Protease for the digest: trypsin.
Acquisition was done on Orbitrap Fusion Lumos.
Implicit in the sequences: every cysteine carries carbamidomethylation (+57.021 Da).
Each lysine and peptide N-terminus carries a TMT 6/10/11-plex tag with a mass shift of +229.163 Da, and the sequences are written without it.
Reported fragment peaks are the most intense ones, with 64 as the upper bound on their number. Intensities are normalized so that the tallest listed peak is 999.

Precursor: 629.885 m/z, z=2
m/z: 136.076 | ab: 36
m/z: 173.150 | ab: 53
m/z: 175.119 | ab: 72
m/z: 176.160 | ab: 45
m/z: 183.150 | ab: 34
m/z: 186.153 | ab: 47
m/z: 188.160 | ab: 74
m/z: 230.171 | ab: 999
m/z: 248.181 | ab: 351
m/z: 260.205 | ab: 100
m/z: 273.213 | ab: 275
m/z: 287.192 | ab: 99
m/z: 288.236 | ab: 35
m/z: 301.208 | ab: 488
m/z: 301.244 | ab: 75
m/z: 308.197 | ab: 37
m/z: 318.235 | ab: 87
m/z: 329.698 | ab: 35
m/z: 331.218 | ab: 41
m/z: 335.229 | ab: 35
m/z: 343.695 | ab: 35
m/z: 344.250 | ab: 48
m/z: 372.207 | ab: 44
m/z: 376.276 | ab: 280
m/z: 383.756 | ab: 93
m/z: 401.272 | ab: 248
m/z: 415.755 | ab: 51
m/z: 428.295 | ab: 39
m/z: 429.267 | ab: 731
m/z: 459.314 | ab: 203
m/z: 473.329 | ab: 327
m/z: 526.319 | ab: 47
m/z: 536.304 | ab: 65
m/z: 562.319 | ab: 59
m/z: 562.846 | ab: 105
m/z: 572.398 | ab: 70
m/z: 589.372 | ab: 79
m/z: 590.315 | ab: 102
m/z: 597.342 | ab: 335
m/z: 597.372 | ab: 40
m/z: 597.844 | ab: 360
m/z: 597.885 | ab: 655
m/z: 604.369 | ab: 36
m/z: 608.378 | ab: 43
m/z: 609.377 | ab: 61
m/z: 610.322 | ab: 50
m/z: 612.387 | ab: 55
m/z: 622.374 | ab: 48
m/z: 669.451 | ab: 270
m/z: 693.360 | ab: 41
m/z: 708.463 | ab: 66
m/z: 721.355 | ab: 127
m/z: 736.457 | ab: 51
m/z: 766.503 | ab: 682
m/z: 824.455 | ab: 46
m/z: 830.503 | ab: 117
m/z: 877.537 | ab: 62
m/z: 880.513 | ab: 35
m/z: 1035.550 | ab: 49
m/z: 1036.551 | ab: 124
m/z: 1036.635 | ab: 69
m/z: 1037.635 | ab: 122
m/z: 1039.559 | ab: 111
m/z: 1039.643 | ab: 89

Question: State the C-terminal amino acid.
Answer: K, that is, lysine.

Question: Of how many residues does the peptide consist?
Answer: Residue count: 7.

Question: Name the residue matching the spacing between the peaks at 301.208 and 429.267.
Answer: gap=128.059; residue=glutamine (Q); residue mass=128.059

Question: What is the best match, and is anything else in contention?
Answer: AQPPLM(+15.99)K (confidence 99%)

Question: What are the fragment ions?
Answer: intact tag (230.171), a_1+ (273.213), b_1+ (301.208), int. PPL (308.197), y_1+ (376.276), y_5-CH4SO++ (383.756), a_2+ (401.272), y_5++ (415.755), b_2+ (429.267), y_2-CH4SO+ (459.314), b_3+ (526.319), y_3-CH4SO+ (572.398), precursor-CH4SO++ (597.885), y_4-CH4SO+ (669.451), a_5+ (708.463), b_5+ (736.457), y_5-CH4SO+ (766.503), y_5+ (830.503)